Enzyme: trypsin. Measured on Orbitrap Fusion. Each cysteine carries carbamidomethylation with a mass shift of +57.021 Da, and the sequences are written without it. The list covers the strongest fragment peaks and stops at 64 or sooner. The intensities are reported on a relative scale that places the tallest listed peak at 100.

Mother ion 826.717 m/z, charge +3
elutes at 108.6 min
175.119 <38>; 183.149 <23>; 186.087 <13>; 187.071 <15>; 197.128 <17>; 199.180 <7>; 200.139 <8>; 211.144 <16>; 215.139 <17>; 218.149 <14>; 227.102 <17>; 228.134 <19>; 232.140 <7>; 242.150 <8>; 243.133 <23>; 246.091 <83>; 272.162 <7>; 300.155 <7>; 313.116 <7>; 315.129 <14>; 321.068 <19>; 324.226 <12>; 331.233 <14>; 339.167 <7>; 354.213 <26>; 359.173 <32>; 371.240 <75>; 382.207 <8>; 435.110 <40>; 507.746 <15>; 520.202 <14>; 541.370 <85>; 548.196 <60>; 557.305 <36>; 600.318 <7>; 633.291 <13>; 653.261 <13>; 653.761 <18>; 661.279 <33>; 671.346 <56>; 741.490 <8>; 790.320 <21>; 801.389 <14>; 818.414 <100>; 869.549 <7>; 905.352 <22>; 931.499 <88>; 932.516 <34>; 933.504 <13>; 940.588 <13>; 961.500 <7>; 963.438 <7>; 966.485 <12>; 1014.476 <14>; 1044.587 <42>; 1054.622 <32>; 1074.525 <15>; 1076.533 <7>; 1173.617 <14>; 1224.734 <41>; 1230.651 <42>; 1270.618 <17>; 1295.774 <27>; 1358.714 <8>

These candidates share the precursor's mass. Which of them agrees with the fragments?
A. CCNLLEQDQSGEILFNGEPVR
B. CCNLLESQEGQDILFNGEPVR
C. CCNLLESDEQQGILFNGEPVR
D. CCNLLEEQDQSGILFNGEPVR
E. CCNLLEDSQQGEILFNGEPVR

E, CCNLLEDSQQGEILFNGEPVR.

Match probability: 99%
Marked peaks:
- y_1, 175.12
- internal QG, 186.09
- internal GE, 187.07
- internal PV, 197.13
- internal NL-CO, 200.14
- internal LE-CO, 215.14
- internal EP, 227.10
- internal NL, 228.13
- internal LE, 243.13
- internal GEI, 300.16
- internal QGE, 315.13
- b_2, 321.07
- y_3-NH3, 354.21
- y_3, 371.24
- b_3, 435.11
- a_4, 520.20
- b_4, 548.20
- y_5, 557.31
- b_5, 661.28
- y_6, 671.35
- b_6, 790.32
- y_7-NH3, 801.39
- y_7, 818.41
- b_7, 905.35
- y_8, 931.50
- y_9, 1044.59
- y_10, 1173.62
- y_11, 1230.65
- y_12, 1358.71
Likely also present: MNIAGLNAQTVPILAK (2+, m/z 827.47): y_2 218.15, b_2 246.09, y_3 331.23, b_3 359.17, y_5 541.37, b_6 600.32, y_7 741.49, y_8 869.55, y_9 940.59, y_10 1054.62, y_12 1224.73, y_13 1295.77